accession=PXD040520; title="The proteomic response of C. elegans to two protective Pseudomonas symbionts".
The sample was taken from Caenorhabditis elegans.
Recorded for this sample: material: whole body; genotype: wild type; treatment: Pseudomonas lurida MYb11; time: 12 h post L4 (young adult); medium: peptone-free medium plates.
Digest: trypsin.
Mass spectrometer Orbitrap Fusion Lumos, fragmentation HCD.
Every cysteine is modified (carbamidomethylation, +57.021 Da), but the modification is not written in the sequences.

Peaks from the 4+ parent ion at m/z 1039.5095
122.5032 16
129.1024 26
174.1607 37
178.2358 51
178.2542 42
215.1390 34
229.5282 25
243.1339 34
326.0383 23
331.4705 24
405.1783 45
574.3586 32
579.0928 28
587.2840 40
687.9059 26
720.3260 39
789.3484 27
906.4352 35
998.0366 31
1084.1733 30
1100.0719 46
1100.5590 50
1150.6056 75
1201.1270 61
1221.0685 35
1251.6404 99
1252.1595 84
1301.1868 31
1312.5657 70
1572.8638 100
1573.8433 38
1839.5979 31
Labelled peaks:
- y5, 574.3586
- y14, 1572.8638
- y17^2+, 998.0366
- y19^2+, 1100.0719
- y20^2+, 1150.6056
- y21^2+, 1201.1270
- y22^2+, 1251.6404
- y23^2+, 1301.1868
- b2, 243.1339
- y1-H2O, 129.1024
- a2, 215.1390
- internal-PGYS, 405.1783
Peptide call: IEPGYSSIDSSTTTDVTTTGFYMKPLEKDDSTITVNIK
Conf.: tentative, 60%
Other possibilities: none